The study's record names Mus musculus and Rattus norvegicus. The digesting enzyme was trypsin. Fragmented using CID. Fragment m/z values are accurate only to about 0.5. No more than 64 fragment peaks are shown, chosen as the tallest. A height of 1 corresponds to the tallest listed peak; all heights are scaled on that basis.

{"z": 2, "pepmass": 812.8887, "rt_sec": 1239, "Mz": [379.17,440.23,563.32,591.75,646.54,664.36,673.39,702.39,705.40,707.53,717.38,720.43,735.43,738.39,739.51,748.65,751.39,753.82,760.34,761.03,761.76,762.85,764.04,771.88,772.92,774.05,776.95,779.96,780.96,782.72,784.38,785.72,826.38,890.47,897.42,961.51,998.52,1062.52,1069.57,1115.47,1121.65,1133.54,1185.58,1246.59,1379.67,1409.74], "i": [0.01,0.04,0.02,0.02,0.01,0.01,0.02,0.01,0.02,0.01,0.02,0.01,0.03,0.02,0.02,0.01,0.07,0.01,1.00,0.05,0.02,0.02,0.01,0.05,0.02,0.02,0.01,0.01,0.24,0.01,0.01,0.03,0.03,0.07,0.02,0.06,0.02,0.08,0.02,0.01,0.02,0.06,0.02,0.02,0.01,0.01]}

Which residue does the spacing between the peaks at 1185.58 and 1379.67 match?
For a gap of 194.09, the match is histidine (H) with carbamidomethylation, with residue mass 194.08.

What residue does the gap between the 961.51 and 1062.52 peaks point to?
For a gap of 101.01, the match is threonine (T), with residue mass 101.05.

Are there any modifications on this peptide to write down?
Yes. The peptide carries the following: oxidation on M10 and carbamidomethylation on H12.

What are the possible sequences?
SKYLATASTM[+15.9949]DH[+57.0215]AR
Probability correct: 0.90
Next best: -

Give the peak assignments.
440.23 is y3+; 705.40 is y12++; 717.38 is b7-H2O+; 735.43 is b7+; 760.34 is y13-H2O++; 890.47 is y7+; 961.51 is y8+; 1062.52 is y9+; 1133.54 is y10+; 1185.58 is b11+; 1379.67 is b12+

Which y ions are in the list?
y3, y7, y8, y9, y10 and y12.

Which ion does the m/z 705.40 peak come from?
The identity of the m/z 705.40 peak is y12++: the last 12 residues (YLATASTMDHAR), charge 2+.